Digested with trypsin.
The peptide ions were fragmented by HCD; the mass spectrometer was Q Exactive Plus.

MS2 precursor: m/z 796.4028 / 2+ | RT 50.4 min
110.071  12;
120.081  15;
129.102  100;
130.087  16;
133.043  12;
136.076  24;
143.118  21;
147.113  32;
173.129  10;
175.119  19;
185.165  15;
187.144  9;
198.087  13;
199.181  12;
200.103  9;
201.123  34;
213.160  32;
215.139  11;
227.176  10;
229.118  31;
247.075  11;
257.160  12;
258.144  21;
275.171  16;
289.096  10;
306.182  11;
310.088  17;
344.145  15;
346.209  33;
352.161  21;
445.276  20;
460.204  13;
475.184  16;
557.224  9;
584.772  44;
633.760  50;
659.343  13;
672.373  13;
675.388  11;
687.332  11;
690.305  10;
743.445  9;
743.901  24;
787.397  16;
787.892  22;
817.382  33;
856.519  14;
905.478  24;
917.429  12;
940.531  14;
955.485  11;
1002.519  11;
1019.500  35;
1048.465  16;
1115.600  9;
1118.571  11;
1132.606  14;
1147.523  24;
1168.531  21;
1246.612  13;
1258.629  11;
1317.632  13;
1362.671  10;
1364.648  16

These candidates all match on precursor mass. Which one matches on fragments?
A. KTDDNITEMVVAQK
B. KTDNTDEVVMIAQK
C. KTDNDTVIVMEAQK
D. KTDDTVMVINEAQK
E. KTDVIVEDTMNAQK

(A)
b and y ions matched in the spectrum: 15 for A, 6 for B, 6 for C, 8 for D and 6 for E.

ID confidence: secure, 99%
Fragment ions: 147.113 (y1) | 275.171 (y2) | 346.209 (y3) | 445.276 (y4) | 675.388 (y6) | 905.478 (y8) | 1132.606 (y10) | 1362.671 (y12) | 460.204 (b4) | 687.332 (b6) | 917.429 (b8) | 1048.465 (b9) | 1147.523 (b10) | 1246.612 (b11) | 1317.632 (b12) | 129.102 (y1-18) | 130.087 (y1-17) | 257.160 (y2-18) | 258.144 (y2-17) | 557.224 (b5-17) | 787.397 (parent-18^2) | 787.892 (parent-17^2)